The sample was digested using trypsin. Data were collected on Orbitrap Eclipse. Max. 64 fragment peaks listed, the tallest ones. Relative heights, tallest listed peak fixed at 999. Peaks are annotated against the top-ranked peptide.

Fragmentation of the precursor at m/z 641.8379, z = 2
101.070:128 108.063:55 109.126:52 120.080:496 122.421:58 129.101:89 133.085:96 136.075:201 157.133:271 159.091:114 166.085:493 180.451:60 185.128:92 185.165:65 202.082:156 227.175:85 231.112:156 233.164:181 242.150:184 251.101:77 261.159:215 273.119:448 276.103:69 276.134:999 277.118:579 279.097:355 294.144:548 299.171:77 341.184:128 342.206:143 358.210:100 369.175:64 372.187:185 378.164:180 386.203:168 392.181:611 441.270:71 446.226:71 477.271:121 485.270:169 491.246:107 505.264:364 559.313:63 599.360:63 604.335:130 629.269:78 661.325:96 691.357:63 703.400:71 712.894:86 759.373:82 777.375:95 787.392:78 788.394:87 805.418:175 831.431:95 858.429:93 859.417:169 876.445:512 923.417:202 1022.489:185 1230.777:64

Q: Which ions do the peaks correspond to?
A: 101.070 = imm Q | 120.080 = imm F | 136.075 = imm Y | 157.133 = AI-CO internal | 166.085 = y1 | 185.128 = AI internal | 202.082 = SN internal | 227.175 = LL internal | 242.150 = IQ internal | 251.101 = a2 | 273.119 = SNA internal | 276.134 = y2-H2O | 277.118 = y2-NH3 | 279.097 = b2 | 294.144 = y2 | 299.171 = NAI internal | 372.187 = VSNA internal | 386.203 = SNAI internal | 392.181 = b3 | 441.270 = DLLV internal | 477.271 = a4 | 505.264 = b4 | 604.335 = b5 | 661.325 = y6-H2O | 787.392 = b7-H2O | 858.429 = b8-H2O | 859.417 = b8-NH3 | 876.445 = b8

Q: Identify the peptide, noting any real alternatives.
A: YDLLVSNAIQF (0.99)

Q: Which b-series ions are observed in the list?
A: b2, b3, b4, b5 and b8.